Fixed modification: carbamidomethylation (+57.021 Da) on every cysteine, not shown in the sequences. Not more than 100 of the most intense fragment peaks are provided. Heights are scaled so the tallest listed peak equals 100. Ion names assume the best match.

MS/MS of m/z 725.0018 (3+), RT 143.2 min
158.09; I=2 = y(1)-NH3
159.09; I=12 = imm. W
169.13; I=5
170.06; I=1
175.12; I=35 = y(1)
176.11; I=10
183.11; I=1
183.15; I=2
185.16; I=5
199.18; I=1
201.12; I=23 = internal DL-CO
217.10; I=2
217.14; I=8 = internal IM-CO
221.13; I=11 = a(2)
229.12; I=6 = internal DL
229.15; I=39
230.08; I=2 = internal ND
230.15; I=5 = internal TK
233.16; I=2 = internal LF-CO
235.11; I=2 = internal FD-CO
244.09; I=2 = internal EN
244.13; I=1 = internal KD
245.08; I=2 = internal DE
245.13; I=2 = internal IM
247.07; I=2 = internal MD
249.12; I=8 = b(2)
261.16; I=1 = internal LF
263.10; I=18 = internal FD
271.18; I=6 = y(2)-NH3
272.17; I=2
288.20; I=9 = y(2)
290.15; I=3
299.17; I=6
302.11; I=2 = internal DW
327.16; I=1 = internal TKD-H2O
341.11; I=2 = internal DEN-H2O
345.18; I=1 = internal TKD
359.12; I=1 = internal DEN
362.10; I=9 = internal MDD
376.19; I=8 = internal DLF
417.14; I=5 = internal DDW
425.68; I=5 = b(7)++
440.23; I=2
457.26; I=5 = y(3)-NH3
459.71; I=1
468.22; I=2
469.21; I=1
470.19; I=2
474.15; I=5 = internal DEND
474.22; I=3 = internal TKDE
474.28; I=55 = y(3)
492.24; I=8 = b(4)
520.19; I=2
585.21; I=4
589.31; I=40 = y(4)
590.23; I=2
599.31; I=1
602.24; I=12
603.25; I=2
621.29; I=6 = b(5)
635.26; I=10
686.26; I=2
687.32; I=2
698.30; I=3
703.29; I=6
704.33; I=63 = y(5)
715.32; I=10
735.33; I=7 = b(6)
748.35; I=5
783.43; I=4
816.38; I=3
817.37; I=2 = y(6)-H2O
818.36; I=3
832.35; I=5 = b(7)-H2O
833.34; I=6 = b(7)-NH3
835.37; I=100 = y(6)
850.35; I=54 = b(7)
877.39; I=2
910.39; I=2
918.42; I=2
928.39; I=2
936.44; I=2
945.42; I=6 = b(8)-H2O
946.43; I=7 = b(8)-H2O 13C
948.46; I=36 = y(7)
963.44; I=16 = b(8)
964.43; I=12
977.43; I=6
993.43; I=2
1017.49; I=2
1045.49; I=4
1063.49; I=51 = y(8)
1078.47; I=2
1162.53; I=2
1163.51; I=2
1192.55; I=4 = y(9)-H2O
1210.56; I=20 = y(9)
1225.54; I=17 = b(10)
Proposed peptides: {"FTKDENDLFDIMDDWLR": 0.99}
Mods: none
Molecular formula: C97H141N23O32S
Precursor mass error: +0.1 ppm
Cleavages seen: 14 of 16
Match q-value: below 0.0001

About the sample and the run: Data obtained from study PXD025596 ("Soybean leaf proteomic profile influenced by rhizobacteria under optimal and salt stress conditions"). The sample comes from Glycine max. Soybean seeds were inoculated with the rhizobacteria Rhizobium sp. SL42, Hydrogenophaga sp. SL48, or both, with or without Bradyrhizobium japonicum, and grown under optimal or 150 mM NaCl conditions. Leaf proteomes were compared between inoculated and control plants to study growth promotion and salt stress responses. Recorded for this sample: material: leaf; setting: growth chamber, vermiculite; time: 28 days after planting. enzyme=trypsin. Acquisition was done on Q Exactive HF.